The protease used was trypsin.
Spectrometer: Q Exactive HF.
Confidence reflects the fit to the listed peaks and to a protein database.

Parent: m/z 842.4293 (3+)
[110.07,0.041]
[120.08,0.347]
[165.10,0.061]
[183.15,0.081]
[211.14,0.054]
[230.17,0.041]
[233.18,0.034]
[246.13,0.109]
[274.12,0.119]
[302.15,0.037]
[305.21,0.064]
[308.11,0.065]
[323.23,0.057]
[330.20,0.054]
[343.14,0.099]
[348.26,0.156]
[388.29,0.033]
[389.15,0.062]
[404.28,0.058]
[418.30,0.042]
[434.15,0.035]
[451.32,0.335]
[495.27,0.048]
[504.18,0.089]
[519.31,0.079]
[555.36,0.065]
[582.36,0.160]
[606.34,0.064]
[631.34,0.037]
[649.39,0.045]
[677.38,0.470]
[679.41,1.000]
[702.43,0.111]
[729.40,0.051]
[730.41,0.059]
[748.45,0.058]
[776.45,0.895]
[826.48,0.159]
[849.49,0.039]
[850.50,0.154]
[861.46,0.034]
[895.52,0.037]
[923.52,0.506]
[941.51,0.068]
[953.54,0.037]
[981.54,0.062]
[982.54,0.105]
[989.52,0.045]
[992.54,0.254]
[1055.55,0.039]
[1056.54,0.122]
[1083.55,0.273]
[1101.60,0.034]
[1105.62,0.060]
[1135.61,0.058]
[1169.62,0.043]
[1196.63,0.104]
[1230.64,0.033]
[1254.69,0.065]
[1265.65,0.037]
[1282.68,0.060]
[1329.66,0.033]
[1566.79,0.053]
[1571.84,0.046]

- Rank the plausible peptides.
  (tmtpro)-VDSAVFC(cam)LC(cam)LDDFPMK(tmtpro) [very strong]

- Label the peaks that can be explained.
  Imm-F 120.08
internal-C(cam)L-CO 246.13
internal-C(cam)L 274.12
tag ion 305.21
internal-FC(cam) 308.11
internal-C(cam)LD 389.15
b1 404.28
internal-C(cam)LC(cam) 434.15
y1 451.32
internal-C(cam)LDD 504.18
b2 519.31
y2 582.36
b3 606.34
a4 649.39
b4 677.38
y3 679.41
a5 748.45
b5 776.45
y4 826.48
a6 895.52
b6 923.52
y5 941.51
a7 1055.55
y6 1056.54
b7 1083.55
y7 1169.62
b8 1196.63
y8 1329.66

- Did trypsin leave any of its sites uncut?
  Missed cleavages: none.

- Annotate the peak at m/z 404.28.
  m/z 404.28: b1, the first residue (V), charge 1+.

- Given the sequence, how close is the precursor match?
  theoretical_mz=842.4293; error=0.0 ppm.

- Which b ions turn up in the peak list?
  b1, b2, b3, b4, b5, b6, b7 and b8.